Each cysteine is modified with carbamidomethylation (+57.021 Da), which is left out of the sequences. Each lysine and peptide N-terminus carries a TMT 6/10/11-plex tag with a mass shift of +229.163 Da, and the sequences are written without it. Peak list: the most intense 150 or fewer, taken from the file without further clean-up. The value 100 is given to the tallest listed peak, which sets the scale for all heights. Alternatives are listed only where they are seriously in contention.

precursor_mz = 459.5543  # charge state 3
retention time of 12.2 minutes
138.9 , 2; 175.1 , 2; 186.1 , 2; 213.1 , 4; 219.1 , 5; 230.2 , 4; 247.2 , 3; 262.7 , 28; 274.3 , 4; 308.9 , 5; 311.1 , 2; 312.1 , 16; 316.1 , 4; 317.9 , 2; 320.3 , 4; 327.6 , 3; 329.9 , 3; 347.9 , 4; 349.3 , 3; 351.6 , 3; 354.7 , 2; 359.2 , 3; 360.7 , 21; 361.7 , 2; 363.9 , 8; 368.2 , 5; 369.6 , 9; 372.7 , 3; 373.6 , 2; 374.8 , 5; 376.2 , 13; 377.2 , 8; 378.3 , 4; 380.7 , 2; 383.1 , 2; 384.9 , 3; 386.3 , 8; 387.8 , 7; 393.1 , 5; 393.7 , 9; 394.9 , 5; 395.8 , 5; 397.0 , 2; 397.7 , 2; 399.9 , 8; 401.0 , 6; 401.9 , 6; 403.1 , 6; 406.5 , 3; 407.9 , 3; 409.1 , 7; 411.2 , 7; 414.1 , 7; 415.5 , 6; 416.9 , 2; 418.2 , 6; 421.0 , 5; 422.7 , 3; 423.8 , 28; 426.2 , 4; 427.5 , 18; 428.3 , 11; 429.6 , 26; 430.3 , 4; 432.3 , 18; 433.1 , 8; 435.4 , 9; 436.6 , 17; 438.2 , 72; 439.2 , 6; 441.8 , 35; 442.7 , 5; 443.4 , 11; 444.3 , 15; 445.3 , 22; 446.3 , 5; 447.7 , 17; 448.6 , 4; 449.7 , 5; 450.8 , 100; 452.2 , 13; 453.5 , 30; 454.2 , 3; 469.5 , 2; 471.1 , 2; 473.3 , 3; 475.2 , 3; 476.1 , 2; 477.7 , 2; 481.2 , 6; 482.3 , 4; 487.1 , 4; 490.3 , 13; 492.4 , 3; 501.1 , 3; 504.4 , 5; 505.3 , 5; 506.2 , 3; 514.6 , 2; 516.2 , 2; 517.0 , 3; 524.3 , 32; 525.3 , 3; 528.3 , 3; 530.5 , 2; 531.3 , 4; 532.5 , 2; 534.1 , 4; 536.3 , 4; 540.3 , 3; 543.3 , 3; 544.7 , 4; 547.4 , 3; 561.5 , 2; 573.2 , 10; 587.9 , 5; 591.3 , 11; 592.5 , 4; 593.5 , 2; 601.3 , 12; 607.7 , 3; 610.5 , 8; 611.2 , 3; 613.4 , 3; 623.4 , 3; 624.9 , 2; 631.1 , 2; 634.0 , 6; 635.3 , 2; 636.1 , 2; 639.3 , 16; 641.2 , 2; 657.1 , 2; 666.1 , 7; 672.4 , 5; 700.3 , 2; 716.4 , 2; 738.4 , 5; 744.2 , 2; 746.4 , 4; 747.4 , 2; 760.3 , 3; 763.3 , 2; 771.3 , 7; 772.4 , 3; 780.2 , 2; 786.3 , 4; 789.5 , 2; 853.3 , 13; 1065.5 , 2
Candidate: PYTM[+15.9949]DPDHR - confident
Elemental formula: C56[13C]4H90N15[15N]O19S | Calculated monoisotopic mass: 1375.6393 Da | Share of listed intensity explained: 24% | Bonds covered: 6 of 8 | Protein match: AP-3 complex subunit beta-1 (AP3B1, O00203)
Assignments:
175.1 → y1
312.1 → y2
524.3 → y4
262.7 → y4^2
639.3 → y5
786.3 → y6
393.7 → y6^2
444.3 → y7^2
490.3 → b2
591.3 → b3
738.4 → b4
369.6 → b4^2
853.3 → b5
427.5 → b5^2
1065.5 → b7
435.4 → y7-H2O^2
573.2 → b3-H2O
360.7 → b4-H2O^2
453.5 → precursor-H2O^3
525.3 → y4+i

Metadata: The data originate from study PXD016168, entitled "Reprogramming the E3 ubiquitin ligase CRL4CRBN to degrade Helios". The sample was prepared from Homo sapiens. Recorded for this sample: run type: fraction series; strain: Jurkat; material: cells; health: T-cell acute lymphoblastic leukemia cell line; time: 4 hours; tmt channels: vehicle (DMSO) x3, ALV1 1 µM, ALV2 1 µM; fraction: 5. The proteins underwent trypsin digestion. The fragmentation method was CID, and the measurements were made on Orbitrap Fusion Lumos. Expect fragment mass errors of up to 0.5 m/z.